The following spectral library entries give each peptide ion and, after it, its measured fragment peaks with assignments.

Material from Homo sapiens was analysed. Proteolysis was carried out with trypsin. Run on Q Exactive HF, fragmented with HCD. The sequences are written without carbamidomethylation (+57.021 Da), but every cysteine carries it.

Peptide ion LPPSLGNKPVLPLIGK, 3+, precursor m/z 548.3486
120.081	25	?
129.102	98	y1-H2O
130.087	16	y1-NH3
136.076	14	?
147.113	18	y1
167.081	15	PS-H2O internal
169.134	24	PV-CO internal
173.129	19	SL-CO internal
175.119	17	?
183.149	77	a2
185.092	15	PS internal
186.124	13	y2-H2O
187.144	14	?
197.129	25	PV internal
201.123	14	SL internal
204.134	60	y2
211.144	68	b2
215.139	9	?
226.118	21	?
242.186	26	?
280.165	10	PSL-H2O internal
283.140	15	?
298.175	9	PSL internal
310.212	21	PVL internal
317.218	36	y3
324.226	19	LPL internal
339.186	13	?
355.196	10	PSLG internal
395.229	14	b4
396.226	19	?
418.783	15	y8²⁺
430.303	10	y4
431.759	9	?
469.239	11	PSLGN internal
478.300	10	y14³⁺
488.305	22	?
502.302	15	b10²⁺
510.652	31	y15³⁺
520.348	9	PVLPL internal
527.355	100	y5
545.347	11	?
566.292	11	PPSLGN internal
593.375	11	?
597.335	21	PSLGNK internal
607.366	13	b12²⁺
609.373	9	?
611.298	10	?
624.906	10	y12²⁺
633.431	12	PVLPLI internal
640.439	41	y6
668.429	20	y13²⁺
694.385	33	?
716.950	68	y14²⁺
727.439	12	?
739.510	15	y7
752.396	10	?
765.476	14	y15²⁺
793.454	12	?
825.428	56	?
836.557	77	y8
906.544	28	?
938.506	11	?
1003.602	10	b10
1116.677	15	b11
Confidence in the match: confident, 99%

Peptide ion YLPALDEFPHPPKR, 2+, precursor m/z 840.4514
120.081	8	imm(F)
129.102	14	?
136.076	36	imm(Y)
141.102	15	PA-CO internal
169.097	30	PA internal
173.129	8	?
175.119	20	y1
183.149	3	?
186.124	3	?
201.123	6	?
204.134	7	?
235.120	3	PH internal
249.159	41	a2
277.154	15	b2
282.180	16	LPA internal
323.208	8	PPK internal
397.208	32	PALD internal
400.265	10	y3
445.247	3	b4
480.294	8	y4-NH3
497.320	83	y4
498.258	3	?
516.313	3	?
526.253	13	PALDE internal
618.332	11	y10²⁺
634.382	12	y5
645.323	7	?
653.849	8	y11²⁺
654.844	3	?
659.339	3	?
673.317	12	PALDEF internal
686.370	8	?
693.367	3	y12-H2O²⁺
694.368	3	?
702.375	100	y12²⁺
728.372	6	?
731.305	3	?
731.431	73	y6
736.950	3	?
737.302	16	?
753.445	3	?
760.631	6	?
760.964	6	?
763.374	6	?
789.397	15	?
808.419	3	?
822.429	6	?
842.473	9	?
843.398	7	?
878.499	27	y7
890.405	3	?
907.429	26	?
933.518	6	?
1007.542	33	y8
1053.535	16	?
1104.562	3	y9-H2O
1122.567	41	y9
1140.444	3	?
1235.648	23	y10
1237.648	6	?
1306.685	10	y11
1308.681	3	?
1403.742	47	y12
1428.758	3	?
Confidence in the match: confident, 99%